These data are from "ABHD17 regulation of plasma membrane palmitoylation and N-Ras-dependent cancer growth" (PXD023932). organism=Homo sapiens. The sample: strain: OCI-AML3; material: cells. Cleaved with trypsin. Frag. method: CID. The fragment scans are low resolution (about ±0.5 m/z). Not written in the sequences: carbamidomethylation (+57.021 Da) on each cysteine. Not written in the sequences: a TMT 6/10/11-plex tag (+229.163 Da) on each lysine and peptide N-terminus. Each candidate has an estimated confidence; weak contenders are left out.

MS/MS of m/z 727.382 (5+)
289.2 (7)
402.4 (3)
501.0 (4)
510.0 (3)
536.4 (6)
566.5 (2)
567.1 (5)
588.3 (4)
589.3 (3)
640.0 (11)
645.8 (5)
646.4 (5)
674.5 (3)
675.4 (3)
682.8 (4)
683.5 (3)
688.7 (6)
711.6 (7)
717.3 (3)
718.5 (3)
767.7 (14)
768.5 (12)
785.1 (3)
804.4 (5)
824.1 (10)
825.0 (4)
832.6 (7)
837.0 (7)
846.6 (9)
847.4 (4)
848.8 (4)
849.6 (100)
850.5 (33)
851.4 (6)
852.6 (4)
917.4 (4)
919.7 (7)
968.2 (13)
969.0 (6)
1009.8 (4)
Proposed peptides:
  KSDLFQEDLYPPTAGPDPALTAEEWLGGR picked at isotope +1 (0.99)
Intensity explained: 52%; Bonds covered: 11 of 28; Source protein: Coronin-1A (CORO1A, P31146); Residues: 355-383; Stretches of unproven order: K1-S2, D3-L9, P12-A14, G15-T21, G27-R29
Fragment ions: 849.6 b10(2+) | 767.7 b9(2+) | 968.2 y19(2+) | 846.6 y7 | 289.2 y3 | 919.7 y18(2+) | 646.4 a2 | 917.4 y8 | 588.3 y5 | 847.4 y7 isotope | 674.5 b2 | 785.1 y15(2+) | 717.3 y6 | 402.4 y4